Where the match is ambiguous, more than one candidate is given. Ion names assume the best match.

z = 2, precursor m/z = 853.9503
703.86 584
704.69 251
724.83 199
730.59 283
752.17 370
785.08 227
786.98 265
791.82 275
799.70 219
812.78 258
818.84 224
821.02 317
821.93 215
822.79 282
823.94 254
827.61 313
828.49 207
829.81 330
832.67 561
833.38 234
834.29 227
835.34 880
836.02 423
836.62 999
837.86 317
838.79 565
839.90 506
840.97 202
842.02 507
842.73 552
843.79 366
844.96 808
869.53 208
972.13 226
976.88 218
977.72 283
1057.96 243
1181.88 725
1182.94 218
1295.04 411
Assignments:
ion	m/z
b7	730.59
y15^2+	752.17
precursor-18^2+	844.96
y10	977.72
y12	1181.88
y12 iso1	1182.94
y13	1295.04
Possible peptides:
- GFHALGFNIVSTSGTAK	0.90
Calculated monoisotopic mass: 1705.8788 Da
Intensity explained: 21%
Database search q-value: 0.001
Neutral mass: 1705.886 Da
Residues the ladder does not order: G1-F2, H3-A4, G6-F7, N8-K17

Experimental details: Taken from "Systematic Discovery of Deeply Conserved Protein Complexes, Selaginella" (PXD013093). The sample was sourced from Selaginella moellendorffii. Recorded for this sample: run type: fraction series; material: green tissue; extract: native protein extract, size exclusion chromatography; fraction: SEC fraction 20. Protease for the digest: trypsin. The data come from Orbitrap Fusion Lumos. Expect fragment mass errors of up to 0.5 m/z.